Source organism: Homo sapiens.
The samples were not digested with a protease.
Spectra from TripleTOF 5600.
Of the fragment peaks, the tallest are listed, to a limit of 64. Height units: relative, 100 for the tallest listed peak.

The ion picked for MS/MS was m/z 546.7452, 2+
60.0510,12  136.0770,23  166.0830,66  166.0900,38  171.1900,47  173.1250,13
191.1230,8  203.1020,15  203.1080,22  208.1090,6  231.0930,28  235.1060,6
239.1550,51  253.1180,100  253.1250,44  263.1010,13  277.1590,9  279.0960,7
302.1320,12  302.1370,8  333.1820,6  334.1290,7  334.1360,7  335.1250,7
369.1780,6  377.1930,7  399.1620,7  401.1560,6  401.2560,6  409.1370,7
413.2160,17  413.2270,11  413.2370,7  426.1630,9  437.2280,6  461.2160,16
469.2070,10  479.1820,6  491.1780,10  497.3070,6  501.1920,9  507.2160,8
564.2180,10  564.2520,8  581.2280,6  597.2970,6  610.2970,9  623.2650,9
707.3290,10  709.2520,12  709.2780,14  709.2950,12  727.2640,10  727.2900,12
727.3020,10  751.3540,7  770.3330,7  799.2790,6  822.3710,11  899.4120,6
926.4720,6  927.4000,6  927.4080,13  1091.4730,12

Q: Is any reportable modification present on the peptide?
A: No, none.

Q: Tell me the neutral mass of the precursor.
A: From (m/z − 1.00728) × 2 we get 1091.476 Da.

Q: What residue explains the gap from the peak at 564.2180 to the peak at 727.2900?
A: The gap amounts to 163.0720; the matching residue is tyrosine (Y) at residue mass 163.0633.

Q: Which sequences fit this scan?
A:
* TEAFDYLSF	confident, 99%

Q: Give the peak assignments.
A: 166.0830 -> y1, 253.1180 -> y2, 231.0930 -> b2, 302.1370 -> b3, 564.2180 -> b5, 727.2900 -> b6, 927.4080 -> b8, 235.1060 -> y2-H2O, 709.2780 -> b6-H2O, 822.3710 -> b7-H2O, 203.1020 -> a2, 899.4120 -> a8, 334.1360 -> int AFD, 426.1630 -> int FDY, 136.0770 -> Imm-Y

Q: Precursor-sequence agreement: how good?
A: The m/z should be 546.7478 in theory, so the error is -4.8 ppm.

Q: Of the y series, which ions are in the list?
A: y1 and y2.